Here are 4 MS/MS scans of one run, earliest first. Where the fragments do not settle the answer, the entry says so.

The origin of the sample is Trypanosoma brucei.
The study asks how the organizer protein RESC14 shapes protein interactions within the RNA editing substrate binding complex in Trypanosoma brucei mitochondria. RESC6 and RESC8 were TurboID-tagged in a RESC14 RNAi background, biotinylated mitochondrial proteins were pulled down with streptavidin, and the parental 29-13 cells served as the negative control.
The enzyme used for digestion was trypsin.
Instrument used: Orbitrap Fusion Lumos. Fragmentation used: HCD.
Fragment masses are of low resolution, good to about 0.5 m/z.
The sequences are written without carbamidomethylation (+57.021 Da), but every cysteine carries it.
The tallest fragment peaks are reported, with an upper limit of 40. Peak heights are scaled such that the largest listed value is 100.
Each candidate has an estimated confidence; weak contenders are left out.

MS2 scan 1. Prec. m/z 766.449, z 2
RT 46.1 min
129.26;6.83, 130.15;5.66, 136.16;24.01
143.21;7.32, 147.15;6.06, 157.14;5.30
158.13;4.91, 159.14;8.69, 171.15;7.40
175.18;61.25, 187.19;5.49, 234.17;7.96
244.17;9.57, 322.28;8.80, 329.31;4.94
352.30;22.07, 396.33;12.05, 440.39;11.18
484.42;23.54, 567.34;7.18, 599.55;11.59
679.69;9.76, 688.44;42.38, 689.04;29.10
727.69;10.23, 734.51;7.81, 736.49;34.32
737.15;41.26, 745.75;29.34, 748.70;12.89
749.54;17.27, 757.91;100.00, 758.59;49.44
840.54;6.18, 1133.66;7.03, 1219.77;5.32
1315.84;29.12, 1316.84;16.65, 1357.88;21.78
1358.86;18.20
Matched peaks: 175.18 y1, 187.19 b2, 244.17 b3, 1357.88 b13, 679.69 b13^2+, 157.14 y1-H2O, 484.42 y4-NH3, 396.33 b5-H2O, 159.14 a2, 329.31 a4, 757.91 parent-H2O^2+, 136.16 Y immonium, 1358.86 b13 iso1
Candidate: SVGIGAYLNRIGRR [toss-up]

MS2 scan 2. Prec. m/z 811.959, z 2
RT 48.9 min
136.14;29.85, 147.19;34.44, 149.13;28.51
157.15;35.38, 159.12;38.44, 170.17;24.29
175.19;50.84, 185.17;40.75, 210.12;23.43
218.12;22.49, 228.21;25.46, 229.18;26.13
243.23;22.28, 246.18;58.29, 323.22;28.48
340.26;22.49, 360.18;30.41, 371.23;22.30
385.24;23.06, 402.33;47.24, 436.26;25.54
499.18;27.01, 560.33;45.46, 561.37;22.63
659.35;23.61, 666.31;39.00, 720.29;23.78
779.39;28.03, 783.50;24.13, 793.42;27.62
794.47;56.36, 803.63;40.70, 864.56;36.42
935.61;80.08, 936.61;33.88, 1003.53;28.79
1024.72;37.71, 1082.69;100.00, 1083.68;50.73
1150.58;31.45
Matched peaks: 175.19 y1, 402.33 y3, 864.56 y7, 935.61 y8, 1082.69 y9, 720.29 y12^2+, 185.17 b2, 157.15 a2, 385.24 a4, 936.61 y8 iso1, 1083.68 y9 iso1
Candidate: ALNNKFASFIDKVR [very likely]
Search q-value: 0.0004

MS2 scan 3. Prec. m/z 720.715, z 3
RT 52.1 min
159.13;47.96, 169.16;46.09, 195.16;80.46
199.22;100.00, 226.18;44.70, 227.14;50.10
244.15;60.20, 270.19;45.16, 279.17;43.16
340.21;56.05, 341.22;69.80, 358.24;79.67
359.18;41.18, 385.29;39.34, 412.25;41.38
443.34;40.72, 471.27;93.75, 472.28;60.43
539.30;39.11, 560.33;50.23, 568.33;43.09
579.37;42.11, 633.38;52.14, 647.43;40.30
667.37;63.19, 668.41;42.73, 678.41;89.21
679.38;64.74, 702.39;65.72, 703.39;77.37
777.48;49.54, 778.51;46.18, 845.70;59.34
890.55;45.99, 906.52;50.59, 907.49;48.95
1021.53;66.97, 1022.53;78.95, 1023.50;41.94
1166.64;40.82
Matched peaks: 647.43 y6, 1166.64 y11, 227.14 b2, 341.22 b3, 199.22 a2
Candidate: IINEPTAAAIAYGLDKADEGK [long shot]

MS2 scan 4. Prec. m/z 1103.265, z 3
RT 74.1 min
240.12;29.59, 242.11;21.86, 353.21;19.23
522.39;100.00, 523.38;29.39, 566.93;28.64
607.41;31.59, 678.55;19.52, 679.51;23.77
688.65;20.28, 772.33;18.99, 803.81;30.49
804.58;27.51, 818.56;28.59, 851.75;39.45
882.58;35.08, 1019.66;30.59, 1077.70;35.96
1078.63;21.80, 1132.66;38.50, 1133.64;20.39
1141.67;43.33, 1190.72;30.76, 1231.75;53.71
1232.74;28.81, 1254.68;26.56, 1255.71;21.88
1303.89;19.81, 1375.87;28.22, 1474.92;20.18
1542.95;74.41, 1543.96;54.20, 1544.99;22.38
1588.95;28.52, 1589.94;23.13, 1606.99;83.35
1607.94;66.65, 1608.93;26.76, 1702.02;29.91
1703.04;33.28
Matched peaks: 522.39 y4, 678.55 y6, 882.58 y8, 1141.67 y10, 1254.68 y11, 1606.99 y15, 803.81 y15^2+, 242.11 b2, 607.41 b5, 1019.66 b9, 1132.66 b10, 566.93 b10^2+, 1231.75 b11, 1375.87 b13, 688.65 b13^2+, 1474.92 b14, 1588.95 b15, 1702.02 b16, 851.75 b16^2+, 679.51 b13-H2O^2+, 523.38 y4 iso1, 1133.64 b10 iso1, 1232.74 b11 iso1, 1255.71 y11 iso1, 1589.94 b15 iso1, 1607.94 y15 iso1, 1703.04 b16 iso1
Candidate: IQVEHPVSELVSGVNLPAALLCVGM(ox)GVPLHR [near certain]
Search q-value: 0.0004